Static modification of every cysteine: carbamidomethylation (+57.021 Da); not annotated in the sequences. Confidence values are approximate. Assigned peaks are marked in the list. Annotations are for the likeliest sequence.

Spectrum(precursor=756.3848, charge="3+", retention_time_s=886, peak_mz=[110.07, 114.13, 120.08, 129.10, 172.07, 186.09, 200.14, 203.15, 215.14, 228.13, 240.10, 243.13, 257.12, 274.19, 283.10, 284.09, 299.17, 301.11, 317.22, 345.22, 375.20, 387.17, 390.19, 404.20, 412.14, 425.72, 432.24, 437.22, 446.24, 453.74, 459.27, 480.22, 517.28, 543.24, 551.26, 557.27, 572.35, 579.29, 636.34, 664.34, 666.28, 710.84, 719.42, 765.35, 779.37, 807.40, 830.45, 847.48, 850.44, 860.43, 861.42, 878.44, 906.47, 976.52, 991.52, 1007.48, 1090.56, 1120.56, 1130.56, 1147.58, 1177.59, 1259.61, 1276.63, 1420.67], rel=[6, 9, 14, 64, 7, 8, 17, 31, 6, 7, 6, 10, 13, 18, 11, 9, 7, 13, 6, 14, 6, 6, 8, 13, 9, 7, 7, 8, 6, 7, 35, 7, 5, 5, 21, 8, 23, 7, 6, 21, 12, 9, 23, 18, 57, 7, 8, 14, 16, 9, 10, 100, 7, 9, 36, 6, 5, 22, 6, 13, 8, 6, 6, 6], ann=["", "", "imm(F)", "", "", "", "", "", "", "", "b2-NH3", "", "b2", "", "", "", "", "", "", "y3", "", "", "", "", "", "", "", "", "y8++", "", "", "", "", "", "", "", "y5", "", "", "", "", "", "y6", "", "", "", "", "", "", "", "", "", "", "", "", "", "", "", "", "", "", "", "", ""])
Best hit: QQVQADSKGTVSFGDFVQVAR (30%)

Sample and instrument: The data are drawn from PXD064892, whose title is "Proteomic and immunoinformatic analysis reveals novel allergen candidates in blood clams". The proteins underwent trypsin digestion. The peptides were measured on Orbitrap Exploris 240.